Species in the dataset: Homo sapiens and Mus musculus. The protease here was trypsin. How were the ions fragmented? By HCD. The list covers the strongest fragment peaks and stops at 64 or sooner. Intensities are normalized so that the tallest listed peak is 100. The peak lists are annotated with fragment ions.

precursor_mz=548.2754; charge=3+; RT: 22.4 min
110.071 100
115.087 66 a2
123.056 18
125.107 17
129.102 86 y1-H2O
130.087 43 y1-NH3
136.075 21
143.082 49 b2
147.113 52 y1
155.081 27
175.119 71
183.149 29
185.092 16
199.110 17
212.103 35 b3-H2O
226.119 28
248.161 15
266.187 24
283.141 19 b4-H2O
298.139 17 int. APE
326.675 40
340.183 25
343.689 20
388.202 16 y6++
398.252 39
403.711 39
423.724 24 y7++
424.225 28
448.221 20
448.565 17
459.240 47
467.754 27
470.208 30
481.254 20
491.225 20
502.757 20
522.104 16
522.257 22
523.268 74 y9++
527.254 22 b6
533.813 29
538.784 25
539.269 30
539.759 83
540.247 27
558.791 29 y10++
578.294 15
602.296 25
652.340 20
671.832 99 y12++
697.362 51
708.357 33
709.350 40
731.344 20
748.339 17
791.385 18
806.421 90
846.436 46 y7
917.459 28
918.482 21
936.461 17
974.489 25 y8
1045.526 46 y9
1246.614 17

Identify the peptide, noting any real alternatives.
AASAPEAAQAEEDRVK
Conf.: 0.90
Alternative assignments: none